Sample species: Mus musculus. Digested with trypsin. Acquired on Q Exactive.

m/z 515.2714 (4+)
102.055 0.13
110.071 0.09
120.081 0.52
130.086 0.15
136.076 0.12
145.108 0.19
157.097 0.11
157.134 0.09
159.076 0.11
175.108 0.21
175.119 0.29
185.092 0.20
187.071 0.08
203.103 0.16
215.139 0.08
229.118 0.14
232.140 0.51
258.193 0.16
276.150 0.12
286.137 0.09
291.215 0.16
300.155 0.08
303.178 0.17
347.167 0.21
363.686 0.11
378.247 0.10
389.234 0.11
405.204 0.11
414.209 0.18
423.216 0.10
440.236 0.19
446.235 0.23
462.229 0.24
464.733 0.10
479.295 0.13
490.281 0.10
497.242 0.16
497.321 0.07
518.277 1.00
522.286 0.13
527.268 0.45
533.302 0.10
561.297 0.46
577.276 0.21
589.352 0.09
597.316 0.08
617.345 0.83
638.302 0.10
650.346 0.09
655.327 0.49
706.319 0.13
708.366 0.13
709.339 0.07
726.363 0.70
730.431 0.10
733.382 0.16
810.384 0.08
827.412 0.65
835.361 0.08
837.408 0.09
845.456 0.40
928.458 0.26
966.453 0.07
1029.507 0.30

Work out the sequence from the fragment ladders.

From precursor m/z 515.2714 and charge 4+, the neutral mass comes to 2057.056 Da.

We read the y series from the C-terminus, starting from water plus a proton (19.018):
y1 175.119: +156.101 = R
y2 303.178: +128.059 = Q
y3 440.236: +137.058 = H
y4 527.268: +87.032 = S
y5 655.327: +128.059 = Q
y6 726.363: +71.036 = A
y7 827.412: +101.049 = T
y8 928.458: +101.046 = T
y9 1029.507: +101.049 = T
Gap between the last y ion and the whole peptide (MH+): 1028.56 = an open gap

Reading from the N-terminal end, the b series starts at a proton (1.007):
b1 258.193: +257.186 = L/I with the terminal +144.10
b2 389.234: +131.041 = M
b3 518.277: +129.043 = E
b4 617.345: +99.068 = V
b5 730.431: +113.086 = L/I
b6 845.456: +115.025 = D

Across the two ladders, b 845.456 to the complement of y 1029.507: 184.11 = tentatively A + L/I, order unknown

These singly charged ions give only part of the sequence: (+144.10)-LMEVLD(184.11 Da)TTTAQSHQR. Read L as L or I.

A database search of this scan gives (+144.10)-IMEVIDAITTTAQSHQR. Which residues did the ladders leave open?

- AI: calculated 184.121, observed 184.11
Its calculated mass is 2057.070 Da, and the precursor gives 2057.056.

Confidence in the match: probable
What each peak is:
imm E: 102.055
imm H: 110.071
tag ion: 145.108
int DA-CO: 159.076
int TT-CO: 175.108
y_1: 175.119
int TT-H2O: 185.092
int DA: 187.071
int TT: 203.103
int IT: 215.139
int EV: 229.118
b_1: 258.193
int IDA: 300.155
y_2: 303.178
y_6++: 363.686
b_2: 389.234
y_7-H2O++: 405.204
y_7++: 414.209
y_3: 440.236
y_8++: 464.733
a_3: 490.281
b_3: 518.277
y_4: 527.268
a_4: 589.352
b_4: 617.345
y_5-NH3: 638.302
y_5: 655.327
y_6-NH3: 709.339
y_6: 726.363
b_5: 730.431
y_7-NH3: 810.384
y_7: 827.412
b_6: 845.456
y_8: 928.458
y_9: 1029.507